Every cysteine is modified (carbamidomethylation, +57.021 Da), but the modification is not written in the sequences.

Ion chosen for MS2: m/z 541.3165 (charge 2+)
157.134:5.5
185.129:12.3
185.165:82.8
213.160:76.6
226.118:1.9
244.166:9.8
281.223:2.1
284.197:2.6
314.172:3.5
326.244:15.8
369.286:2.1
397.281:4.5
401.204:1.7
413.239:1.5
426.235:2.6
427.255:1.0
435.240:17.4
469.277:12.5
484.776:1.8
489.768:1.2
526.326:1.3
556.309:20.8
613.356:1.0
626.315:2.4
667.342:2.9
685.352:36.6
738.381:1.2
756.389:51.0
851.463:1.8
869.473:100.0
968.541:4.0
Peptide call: LVLAESPQPK
Confidence: secure, 99%
Other candidates: none close
Mods: none | Calculated monoisotopic mass: 1080.6179 Da | Precursor error: +0.5 ppm | Explained intensity: 99% | Backbone bonds with an ion: 7 of 9 | Precursor neutral mass: 1080.618 Da | Residues the ladder does not order: P7-Q8, P9-K10
Fragment ions:
244.166	y2
469.277	y4
556.309	y5
685.352	y6
756.389	y7
869.473	y8
435.240	y8^2
968.541	y9
484.776	y9^2
213.160	b2
326.244	b3
397.281	b4
526.326	b5
613.356	b6
667.342	y6-H2O
738.381	y7-H2O
851.463	y8-H2O
426.235	y8-H2O^2
185.165	a2
369.286	a4
157.134	internal LA-CO
185.129	internal LA
226.118	internal PQ
284.197	internal VLA
314.172	internal LAE
401.204	internal LAES
413.239	internal VLAE

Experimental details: Experimental condition: run type: standard. The data were collected using HCD fragmentation. The sample consists of synthetic peptides.